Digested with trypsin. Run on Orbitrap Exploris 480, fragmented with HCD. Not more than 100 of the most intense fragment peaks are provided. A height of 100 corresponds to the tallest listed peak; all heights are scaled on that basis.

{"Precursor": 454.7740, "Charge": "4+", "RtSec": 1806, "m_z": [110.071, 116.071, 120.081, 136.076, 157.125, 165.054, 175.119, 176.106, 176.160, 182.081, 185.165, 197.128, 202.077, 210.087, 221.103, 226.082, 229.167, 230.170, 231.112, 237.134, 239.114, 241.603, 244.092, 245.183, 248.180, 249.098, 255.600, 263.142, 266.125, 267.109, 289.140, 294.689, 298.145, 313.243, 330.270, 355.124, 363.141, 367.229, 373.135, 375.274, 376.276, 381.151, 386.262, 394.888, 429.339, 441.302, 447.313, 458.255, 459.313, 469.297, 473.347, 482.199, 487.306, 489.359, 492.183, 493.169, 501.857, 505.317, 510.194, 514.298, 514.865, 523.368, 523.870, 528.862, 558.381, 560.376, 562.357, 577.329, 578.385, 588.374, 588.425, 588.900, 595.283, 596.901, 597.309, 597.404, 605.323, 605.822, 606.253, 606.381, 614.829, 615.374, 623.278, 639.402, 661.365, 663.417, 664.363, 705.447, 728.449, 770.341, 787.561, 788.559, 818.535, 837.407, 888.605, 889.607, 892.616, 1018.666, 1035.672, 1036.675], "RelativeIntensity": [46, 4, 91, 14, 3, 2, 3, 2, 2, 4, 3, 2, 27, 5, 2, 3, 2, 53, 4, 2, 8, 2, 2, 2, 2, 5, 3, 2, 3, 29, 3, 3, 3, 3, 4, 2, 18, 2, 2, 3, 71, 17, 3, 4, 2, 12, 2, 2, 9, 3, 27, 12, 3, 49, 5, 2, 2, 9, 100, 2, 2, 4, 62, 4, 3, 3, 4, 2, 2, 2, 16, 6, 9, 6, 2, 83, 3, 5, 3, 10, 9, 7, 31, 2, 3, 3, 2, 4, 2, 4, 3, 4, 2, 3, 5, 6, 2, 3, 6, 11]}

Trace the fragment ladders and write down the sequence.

In neutral form, the 4+ precursor at m/z 454.7740 has a mass of 1815.067 Da.

Reading from the C-terminal end, the y series starts at water plus a proton (19.018):
y1 376.276: +357.258 = K(+229.16)
y2 489.359: +113.083 = L/I
y3 588.425: +99.066 = V
Step from the last y ion to MH+: 1227.65 = residues not identified by this step

We read the b series from the N-terminus, starting from a proton (1.007):
b2 267.109: +266.102 = a gap, perhaps E + H
b3 381.151: +114.042 = N
b4 510.194: +129.043 = E
b5 623.278: +113.084 = L/I
b6 770.341: +147.063 = F

Across the two ladders, b 770.341 to the complement of y 588.425: 458.32 = a gap, perhaps K(+229.16) + T

Partial sequence: [266.102 Da]NELF[458.32 Da]VLK[TMT6plex]. Any L could be I.

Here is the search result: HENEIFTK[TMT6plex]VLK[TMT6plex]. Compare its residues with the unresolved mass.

266.102 Da is HE, whose residues add up to 266.102.
458.32 Da is TK[TMT6plex], whose residues add up to 458.306.
Total: 1815.066 Da calculated, 1815.067 Da from the precursor.

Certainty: high
Peak labels:
376.276 y1
489.359 y2
245.183 y2++
588.425 y3
473.347 y4++
523.870 y5++
597.404 y6++
267.109 b2
381.151 b3
510.194 b4
255.600 b4++
623.278 b5
770.341 b6
614.829 b8++
664.363 b9++
514.865 y5-H2O++
249.098 b2-H2O
363.141 b3-H2O
492.183 b4-H2O
493.169 b4-NH3
606.253 b5-NH3
605.822 b8-H2O++
239.114 a2
482.199 a4
595.283 a5
226.082 internal EN-H2O
244.092 internal EN
355.124 internal ENE-H2O
373.135 internal ENE
441.302 internal TK[TMT6plex]-H2O
459.313 internal TK[TMT6plex]
558.381 internal TK[TMT6plex]V
588.374 internal FTK[TMT6plex]-H2O
606.381 internal FTK[TMT6plex]
705.447 internal FTK[TMT6plex]V
110.071 imm. H
120.081 imm. F
230.170 intact tag